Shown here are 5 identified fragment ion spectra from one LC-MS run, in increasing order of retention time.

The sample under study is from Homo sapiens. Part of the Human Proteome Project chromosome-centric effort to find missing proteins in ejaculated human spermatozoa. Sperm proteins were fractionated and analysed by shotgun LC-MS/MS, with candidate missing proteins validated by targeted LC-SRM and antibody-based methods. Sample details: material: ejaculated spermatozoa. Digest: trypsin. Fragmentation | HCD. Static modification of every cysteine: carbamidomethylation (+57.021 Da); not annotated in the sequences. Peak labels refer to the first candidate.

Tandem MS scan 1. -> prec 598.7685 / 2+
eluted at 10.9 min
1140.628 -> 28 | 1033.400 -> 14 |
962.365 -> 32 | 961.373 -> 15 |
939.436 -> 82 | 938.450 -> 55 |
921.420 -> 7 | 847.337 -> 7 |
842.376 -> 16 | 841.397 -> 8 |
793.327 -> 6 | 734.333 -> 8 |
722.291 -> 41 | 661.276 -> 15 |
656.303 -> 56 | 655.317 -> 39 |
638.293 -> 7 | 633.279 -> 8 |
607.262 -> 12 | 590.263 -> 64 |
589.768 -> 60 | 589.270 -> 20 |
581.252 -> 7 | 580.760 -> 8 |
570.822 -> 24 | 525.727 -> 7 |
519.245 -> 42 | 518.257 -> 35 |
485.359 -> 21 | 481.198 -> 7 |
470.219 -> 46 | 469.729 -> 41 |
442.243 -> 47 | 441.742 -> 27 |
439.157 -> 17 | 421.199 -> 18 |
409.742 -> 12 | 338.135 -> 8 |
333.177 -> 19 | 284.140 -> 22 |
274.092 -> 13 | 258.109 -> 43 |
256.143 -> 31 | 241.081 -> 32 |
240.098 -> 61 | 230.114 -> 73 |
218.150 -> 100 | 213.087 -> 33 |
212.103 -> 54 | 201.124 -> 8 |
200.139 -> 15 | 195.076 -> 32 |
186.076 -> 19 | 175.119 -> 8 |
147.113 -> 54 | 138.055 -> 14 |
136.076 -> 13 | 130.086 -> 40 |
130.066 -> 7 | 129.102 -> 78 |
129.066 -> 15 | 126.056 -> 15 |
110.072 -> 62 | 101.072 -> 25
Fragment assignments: 147.113 -> y1+, 218.150 -> y2+, 333.177 -> y3+, 519.245 -> y5+, 656.303 -> y6+, 842.376 -> y7+, 939.436 -> y8+, 470.219 -> y8++, 258.109 -> b2+, 129.102 -> y1-H2O+, 130.086 -> y1-NH3+, 200.139 -> y2-H2O+, 201.124 -> y2-NH3+, 638.293 -> y6-H2O+, 921.420 -> y8-H2O+, 240.098 -> b2-H2O+, 241.081 -> b2-NH3+, 338.135 -> b3-NH3+, 661.276 -> b5-NH3+, 847.337 -> b7-NH3+, 961.373 -> b8-H2O+, 962.365 -> b8-NH3+, 481.198 -> b8-H2O++, 1033.400 -> b9-NH3+, 101.072 -> a1+, 230.114 -> a2+, 589.768 -> p-H2O++, 590.263 -> p-NH3++, 256.143 -> internal PW-CO, 284.140 -> internal PW, 421.199 -> internal PWH, 439.157 -> internal HGEN[Deamidated], 607.262 -> internal PWHGE, 722.291 -> internal PWHGEN[Deamidated], 110.072 -> Imm-H
Possible identities: {"QEPWHGEN[Deamidated]AK": 0.99}

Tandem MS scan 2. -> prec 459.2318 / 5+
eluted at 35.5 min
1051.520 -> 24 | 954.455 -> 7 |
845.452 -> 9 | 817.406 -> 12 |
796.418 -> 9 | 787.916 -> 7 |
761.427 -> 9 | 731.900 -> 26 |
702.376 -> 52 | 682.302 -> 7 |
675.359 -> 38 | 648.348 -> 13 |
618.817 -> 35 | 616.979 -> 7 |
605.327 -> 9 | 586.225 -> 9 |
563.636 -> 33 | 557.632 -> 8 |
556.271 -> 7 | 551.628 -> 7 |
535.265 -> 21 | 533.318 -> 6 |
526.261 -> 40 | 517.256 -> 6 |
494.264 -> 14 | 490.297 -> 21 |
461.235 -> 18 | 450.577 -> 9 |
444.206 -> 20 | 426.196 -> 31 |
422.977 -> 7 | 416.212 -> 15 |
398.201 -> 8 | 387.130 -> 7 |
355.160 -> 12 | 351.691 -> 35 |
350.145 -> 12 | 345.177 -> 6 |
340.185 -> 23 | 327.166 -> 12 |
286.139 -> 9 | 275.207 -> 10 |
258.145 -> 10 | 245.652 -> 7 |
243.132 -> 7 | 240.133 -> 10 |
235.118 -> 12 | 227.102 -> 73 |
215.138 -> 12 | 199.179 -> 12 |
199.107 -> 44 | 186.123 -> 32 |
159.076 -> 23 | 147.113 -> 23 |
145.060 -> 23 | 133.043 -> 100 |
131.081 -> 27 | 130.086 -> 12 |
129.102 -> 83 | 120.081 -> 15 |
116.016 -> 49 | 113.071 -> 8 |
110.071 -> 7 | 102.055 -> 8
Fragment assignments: 147.113 -> y1+, 275.207 -> y2+, 490.297 -> y4+, 245.652 -> y4++, 605.327 -> y5+, 702.376 -> y6+, 351.691 -> y6++, 817.406 -> y7+, 954.455 -> y8+, 1051.520 -> y9+, 526.261 -> y9++, 618.817 -> y11++, 675.359 -> y12++, 450.577 -> y12+++, 731.900 -> y13++, 796.418 -> y14++, 563.636 -> y15+++, 616.979 -> y16+++, 159.076 -> b2+, 444.206 -> b5+, 129.102 -> y1-H2O+, 130.086 -> y1-NH3+, 517.256 -> y9-H2O++, 787.916 -> y14-NH3++, 426.196 -> b5-H2O+, 586.225 -> b6-H2O+, 131.081 -> a2+, 416.212 -> a5+, 186.123 -> internal GK, 199.107 -> internal PE-CO, 215.138 -> internal EI-CO, 227.102 -> internal PE, 235.118 -> internal PH, 243.132 -> internal EI, 286.139 -> internal N[Deamidated]GL, 340.185 -> internal PEI, 350.145 -> internal PHD, 387.130 -> internal CPE, 556.271 -> internal PDSQK, 102.055 -> Imm-E, 110.071 -> Imm-H, 133.043 -> Imm-C(cam)
Possible identities: {"ASN[Deamidated]GLCPEILGKPHDPDSQKK": 0.99}

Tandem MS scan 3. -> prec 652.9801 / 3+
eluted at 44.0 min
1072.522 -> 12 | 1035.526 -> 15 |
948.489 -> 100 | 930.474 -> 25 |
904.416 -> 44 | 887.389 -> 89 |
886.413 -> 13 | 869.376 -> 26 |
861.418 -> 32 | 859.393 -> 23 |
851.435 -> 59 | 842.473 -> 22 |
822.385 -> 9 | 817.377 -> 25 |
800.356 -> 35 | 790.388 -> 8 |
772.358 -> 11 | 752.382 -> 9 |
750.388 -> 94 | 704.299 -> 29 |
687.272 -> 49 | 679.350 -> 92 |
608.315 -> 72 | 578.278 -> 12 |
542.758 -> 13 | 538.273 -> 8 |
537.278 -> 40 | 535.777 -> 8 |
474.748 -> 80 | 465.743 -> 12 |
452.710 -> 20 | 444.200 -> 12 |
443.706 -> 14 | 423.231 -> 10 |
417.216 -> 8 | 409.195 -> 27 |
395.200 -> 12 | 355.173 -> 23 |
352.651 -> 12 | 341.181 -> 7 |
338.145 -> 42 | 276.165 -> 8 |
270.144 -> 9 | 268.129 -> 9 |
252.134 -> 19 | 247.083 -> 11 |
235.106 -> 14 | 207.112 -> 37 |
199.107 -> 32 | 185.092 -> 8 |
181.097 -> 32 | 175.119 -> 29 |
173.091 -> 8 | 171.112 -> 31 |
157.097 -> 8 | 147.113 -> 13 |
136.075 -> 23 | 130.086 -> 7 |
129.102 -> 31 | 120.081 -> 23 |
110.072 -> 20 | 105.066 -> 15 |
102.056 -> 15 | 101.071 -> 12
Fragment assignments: 175.119 -> y1+, 276.165 -> y2+, 423.231 -> y3+, 537.278 -> y4+, 608.315 -> y5+, 679.350 -> y6+, 750.388 -> y7+, 851.435 -> y8+, 948.489 -> y9+, 474.748 -> y9++, 1035.526 -> y10+, 417.216 -> y8-H2O++, 930.474 -> y9-H2O+, 465.743 -> y9-H2O++, 157.097 -> internal SP-CO, 171.112 -> internal PT-CO, 173.091 -> internal TA, 181.097 -> internal PT-H2O, 185.092 -> internal SP, 199.107 -> internal PT, 252.134 -> internal PTA-H2O, 270.144 -> internal PTA, 341.181 -> internal PTAA, 102.056 -> Imm-E, 120.081 -> Imm-F, 136.075 -> Imm-Y
Possible identities: {"[Acetyl]-M[Oxidation]RNGYELSPTAAANFTR": 0.99}

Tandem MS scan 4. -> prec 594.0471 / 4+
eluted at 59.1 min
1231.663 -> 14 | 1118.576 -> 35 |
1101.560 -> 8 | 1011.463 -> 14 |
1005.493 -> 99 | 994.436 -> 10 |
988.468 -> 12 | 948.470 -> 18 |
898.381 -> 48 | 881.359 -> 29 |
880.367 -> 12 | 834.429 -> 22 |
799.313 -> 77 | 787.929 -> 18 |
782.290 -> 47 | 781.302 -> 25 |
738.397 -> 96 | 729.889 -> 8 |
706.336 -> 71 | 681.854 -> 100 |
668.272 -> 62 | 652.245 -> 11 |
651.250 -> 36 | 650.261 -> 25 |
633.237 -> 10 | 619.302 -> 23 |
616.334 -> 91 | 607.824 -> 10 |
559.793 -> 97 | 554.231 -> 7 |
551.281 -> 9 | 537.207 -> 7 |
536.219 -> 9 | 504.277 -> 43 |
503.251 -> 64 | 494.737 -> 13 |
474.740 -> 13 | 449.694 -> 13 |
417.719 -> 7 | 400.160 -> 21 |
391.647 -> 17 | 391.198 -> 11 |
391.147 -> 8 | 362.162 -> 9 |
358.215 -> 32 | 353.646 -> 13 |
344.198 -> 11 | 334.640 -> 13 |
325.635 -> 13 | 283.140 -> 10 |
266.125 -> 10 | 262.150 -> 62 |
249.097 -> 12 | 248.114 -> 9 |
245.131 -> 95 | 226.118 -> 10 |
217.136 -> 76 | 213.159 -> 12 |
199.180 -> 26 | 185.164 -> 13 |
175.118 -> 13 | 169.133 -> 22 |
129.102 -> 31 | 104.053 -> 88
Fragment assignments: 175.118 -> y1+, 262.150 -> y2+, 504.277 -> y4+, 619.302 -> y5+, 706.336 -> y6+, 834.429 -> y7+, 417.719 -> y7++, 948.470 -> y8+, 474.740 -> y8++, 1005.493 -> y9+, 503.251 -> y9++, 1118.576 -> y10+, 559.793 -> y10++, 1231.663 -> y11+, 616.334 -> y11++, 681.854 -> y12++, 738.397 -> y13++, 787.929 -> y14++, 266.125 -> b2+, 554.231 -> b5+, 668.272 -> b6+, 334.640 -> b6++, 799.313 -> b7+, 400.160 -> b7++, 898.381 -> b8+, 449.694 -> b8++, 1011.463 -> b9+, 988.468 -> y9-NH3+, 494.737 -> y9-NH3++, 1101.560 -> y10-NH3+, 551.281 -> y10-NH3++, 607.824 -> y11-NH3++, 729.889 -> y13-NH3++, 248.114 -> b2-H2O+, 249.097 -> b2-NH3+, 536.219 -> b5-H2O+, 537.207 -> b5-NH3+, 650.261 -> b6-H2O+, 651.250 -> b6-NH3+, 325.635 -> b6-H2O++, 781.302 -> b7-H2O+, 782.290 -> b7-NH3+, 391.647 -> b7-NH3++, 880.367 -> b8-H2O+, 881.359 -> b8-NH3+, 994.436 -> b9-NH3+, 185.164 -> internal VI-CO, 213.159 -> internal VI, 217.136 -> internal IM-CO, 245.131 -> internal IM, 344.198 -> internal MVI, 358.215 -> internal IML, 104.053 -> Imm-M
Possible identities: {"QHSNSNMVIMLIGNKSDLESR": 0.99}

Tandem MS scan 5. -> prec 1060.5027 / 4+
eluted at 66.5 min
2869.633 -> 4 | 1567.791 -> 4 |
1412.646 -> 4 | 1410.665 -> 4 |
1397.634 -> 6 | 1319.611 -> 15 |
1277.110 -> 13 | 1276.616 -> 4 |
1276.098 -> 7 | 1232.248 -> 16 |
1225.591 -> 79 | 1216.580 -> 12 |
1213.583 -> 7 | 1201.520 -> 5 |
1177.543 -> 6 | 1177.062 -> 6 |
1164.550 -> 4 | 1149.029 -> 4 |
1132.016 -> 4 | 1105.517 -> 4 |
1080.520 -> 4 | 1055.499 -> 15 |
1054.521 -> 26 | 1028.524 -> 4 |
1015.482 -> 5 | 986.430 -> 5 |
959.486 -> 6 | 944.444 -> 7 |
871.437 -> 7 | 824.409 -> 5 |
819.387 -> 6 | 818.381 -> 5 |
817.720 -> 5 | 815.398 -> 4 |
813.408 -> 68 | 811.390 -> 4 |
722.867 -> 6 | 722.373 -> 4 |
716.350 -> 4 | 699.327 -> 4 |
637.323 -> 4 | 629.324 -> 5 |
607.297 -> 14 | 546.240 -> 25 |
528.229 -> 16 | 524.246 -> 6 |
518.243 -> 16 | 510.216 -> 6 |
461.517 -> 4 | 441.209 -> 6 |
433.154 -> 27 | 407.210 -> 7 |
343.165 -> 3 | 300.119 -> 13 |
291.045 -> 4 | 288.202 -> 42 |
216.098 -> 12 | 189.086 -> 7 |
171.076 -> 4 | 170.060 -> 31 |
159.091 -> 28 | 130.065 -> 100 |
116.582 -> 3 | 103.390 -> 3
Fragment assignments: 288.202 -> y2+, 629.324 -> y5+, 716.350 -> y6+, 813.408 -> y7+, 407.210 -> y7++, 944.444 -> y8+, 1015.482 -> y9+, 1213.583 -> y11+, 607.297 -> y11++, 699.327 -> y13++, 1054.521 -> y19++, 1177.062 -> y22++, 1225.591 -> y23++, 1276.098 -> y24++, 1319.611 -> y25++, 1412.646 -> y26++, 189.086 -> b2+, 433.154 -> b4+, 546.240 -> b5+, 986.430 -> b10+, 1216.580 -> y23-H2O++, 171.076 -> b2-H2O+, 300.119 -> b3-H2O+, 528.229 -> b5-H2O+, 1397.634 -> b14-H2O+, 518.243 -> a5+, 216.098 -> internal SQ, 441.209 -> internal PGSQA, 159.091 -> Imm-W
Possible identities: {"STEDLPGSQATLSQWSTPGSTPSRWPSPSPTAMPSPEDLR": 0.90}